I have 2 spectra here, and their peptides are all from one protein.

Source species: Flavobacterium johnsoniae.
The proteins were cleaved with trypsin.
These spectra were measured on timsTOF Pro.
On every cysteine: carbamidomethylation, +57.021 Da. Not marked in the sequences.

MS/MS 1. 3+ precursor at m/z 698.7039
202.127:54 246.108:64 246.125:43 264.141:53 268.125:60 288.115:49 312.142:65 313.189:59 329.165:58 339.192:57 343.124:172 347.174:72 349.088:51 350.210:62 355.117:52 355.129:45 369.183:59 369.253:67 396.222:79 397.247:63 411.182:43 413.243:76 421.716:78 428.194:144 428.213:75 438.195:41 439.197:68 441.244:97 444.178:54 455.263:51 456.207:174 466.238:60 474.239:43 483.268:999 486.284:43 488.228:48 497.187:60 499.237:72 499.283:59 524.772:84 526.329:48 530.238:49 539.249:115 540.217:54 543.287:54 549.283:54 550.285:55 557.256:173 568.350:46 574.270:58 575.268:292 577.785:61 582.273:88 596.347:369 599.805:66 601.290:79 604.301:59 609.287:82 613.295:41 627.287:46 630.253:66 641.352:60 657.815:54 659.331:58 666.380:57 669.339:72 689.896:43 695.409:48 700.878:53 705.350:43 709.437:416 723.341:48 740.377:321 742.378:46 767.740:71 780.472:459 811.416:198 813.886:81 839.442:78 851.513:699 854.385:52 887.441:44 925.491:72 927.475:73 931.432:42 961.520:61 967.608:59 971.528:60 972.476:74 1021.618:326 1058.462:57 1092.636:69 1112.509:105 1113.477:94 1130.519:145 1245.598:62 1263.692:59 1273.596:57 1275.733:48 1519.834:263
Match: DASSLTPMQAAGIAAILPNPR
Certainty: 99%
Annotated peaks:
- 483.268: y4
- 596.347: y5
- 709.437: y6
- 780.472: y7
- 851.513: y8
- 1021.618: y10
- 1519.834: y15
- 575.268: b6
- 931.432: b9
- 1130.519: b12
- 369.183: y3-NH3
- 466.238: y4-NH3
- 343.124: b4-H2O
- 456.207: b5-H2O
- 557.256: b6-H2O
- 1112.509: b12-H2O
- 1113.477: b12-NH3
- 246.108: a3
- 313.189: internal AAGI
- 369.253: internal IAAI
- 428.194: internal PMQA
- 499.237: internal PMQAA

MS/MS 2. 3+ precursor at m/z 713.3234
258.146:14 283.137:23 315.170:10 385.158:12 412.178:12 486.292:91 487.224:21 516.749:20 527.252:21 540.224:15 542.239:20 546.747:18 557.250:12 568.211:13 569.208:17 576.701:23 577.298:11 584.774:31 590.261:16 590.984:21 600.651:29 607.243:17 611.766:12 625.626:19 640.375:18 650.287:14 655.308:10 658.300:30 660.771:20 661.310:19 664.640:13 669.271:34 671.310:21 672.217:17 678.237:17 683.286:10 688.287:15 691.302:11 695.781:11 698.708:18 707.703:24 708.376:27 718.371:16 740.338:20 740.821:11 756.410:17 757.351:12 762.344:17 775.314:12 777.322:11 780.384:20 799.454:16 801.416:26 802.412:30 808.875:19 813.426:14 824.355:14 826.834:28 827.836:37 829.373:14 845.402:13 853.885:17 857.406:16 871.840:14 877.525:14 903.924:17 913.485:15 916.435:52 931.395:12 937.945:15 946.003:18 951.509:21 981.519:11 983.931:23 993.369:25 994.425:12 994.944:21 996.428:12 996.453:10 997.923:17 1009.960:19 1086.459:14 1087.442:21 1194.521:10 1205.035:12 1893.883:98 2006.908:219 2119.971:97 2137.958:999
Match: MDGKEVYFDHDWEPIEK
Certainty: 99%
Annotated peaks:
- 486.292: y4
- 801.416: y6
- 916.435: y7
- 527.252: y8++
- 584.774: y9++
- 658.300: y10++
- 853.885: y13++
- 2006.908: y16
- 611.766: b10++
- 669.271: b11++
- 826.834: b13++
- 996.428: b16++
- 258.146: y2-H2O
- 937.945: y15-NH3++
- 994.944: y16-H2O++
- 660.771: b11-NH3++
- 2137.958: precursor
- 568.211: internal HDWE

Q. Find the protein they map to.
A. Biosynthetic peptidoglycan transglycosylase (mtgA, A0A1M5TH98).

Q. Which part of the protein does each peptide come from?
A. MDGKEVYFDHDWEPIEK (76-92), DASSLTPMQAAGIAAILPNPR (205-225).

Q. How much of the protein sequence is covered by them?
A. Residue count: 38 covered of 261 total (15%).